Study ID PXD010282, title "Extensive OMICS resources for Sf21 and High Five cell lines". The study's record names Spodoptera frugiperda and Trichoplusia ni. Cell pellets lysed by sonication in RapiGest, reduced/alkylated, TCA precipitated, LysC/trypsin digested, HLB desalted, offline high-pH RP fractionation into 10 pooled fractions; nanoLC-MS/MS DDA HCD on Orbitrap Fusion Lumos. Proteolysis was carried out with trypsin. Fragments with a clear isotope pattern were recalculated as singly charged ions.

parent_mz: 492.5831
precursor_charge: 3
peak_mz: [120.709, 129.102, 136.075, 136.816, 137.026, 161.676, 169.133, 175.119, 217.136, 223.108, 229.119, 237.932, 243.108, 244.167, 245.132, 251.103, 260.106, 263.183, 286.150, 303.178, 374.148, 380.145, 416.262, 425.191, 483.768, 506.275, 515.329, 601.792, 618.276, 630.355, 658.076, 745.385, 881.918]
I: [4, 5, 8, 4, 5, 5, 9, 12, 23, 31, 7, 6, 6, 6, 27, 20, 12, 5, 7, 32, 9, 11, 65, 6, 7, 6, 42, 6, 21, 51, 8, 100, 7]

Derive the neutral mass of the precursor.
1474.727 Da, found by subtracting 1.00728 from the m/z and multiplying the difference by 3.

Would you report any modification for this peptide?
None.

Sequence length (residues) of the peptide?
12 amino acid residues.

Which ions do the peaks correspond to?
y1 (175.119), y2 (303.178), y3 (416.262), y4 (515.329), y5 (630.355), y6 (745.385), b2 (245.132), b5 (618.276), y2-17 (286.150), a2 (217.136), int. ID (229.119), int. QN (243.108), int. MQ (260.106), int. MQN (374.148)

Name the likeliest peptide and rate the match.
IMMQNIDDVLQR, confident

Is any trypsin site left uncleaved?
Zero.

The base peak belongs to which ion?
The peak at m/z 745.385 is y6: the last 6 residues (DDVLQR), charge 1+.

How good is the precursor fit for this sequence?
Taking 492.5830 as the calculated m/z, the error equals +0.2 ppm.

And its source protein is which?
SFRICE_008326 (LOC118262887, A0A2H1V148, Spodoptera frugiperda), residues 152 to 163; the same sequence is also encoded elsewhere (other genes: 1).